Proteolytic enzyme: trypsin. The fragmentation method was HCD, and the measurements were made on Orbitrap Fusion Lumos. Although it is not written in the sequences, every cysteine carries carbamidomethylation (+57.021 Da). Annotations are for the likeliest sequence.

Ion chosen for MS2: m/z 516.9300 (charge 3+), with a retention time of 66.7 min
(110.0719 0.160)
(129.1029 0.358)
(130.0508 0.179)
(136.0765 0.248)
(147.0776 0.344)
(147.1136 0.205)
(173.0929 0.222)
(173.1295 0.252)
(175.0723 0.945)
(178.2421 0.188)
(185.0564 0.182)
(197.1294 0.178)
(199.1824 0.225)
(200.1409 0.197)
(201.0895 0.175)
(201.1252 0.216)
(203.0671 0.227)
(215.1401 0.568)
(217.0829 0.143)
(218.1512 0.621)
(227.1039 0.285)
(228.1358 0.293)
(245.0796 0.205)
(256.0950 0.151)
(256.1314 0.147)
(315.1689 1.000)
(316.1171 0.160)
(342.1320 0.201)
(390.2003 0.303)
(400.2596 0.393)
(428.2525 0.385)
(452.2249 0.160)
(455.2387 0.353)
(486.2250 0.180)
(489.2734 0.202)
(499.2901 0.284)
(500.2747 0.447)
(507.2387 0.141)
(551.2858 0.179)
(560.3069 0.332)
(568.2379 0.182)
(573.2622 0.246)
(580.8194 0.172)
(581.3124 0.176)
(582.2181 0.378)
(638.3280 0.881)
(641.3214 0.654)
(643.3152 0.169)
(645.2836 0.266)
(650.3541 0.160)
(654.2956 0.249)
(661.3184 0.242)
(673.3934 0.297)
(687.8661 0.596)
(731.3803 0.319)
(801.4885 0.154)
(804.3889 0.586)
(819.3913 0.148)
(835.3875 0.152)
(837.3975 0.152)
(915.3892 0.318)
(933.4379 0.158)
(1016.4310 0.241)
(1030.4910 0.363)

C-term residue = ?
That is lysine (K).

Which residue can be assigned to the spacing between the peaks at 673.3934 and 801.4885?
The distance between the peaks is 128.0951, which fits the residue mass of lysine (K), 128.0950.

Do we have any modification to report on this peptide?
Nope.

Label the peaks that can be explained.
y1-H2O 129.1029 | a2 147.0776 | y1 147.1136 | b2 175.0723 | y2-H2O 200.1409 | y2-NH3 201.1252 | y2 218.1512 | AVG internal 228.1358 | b3-H2O 256.1314 | y3-H2O 315.1689 | y4 390.2003 | y5 489.2734 | y6 560.3069 | y11^2+ 580.8194 | y12^2+ 638.3280 | y7 673.3934 | y13^2+ 687.8661 | y14^2+ 731.3803 | y8 801.4885

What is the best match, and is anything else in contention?
SSVDETEKLAVGDAK
Est. probability: 99%
Not ruled out: none found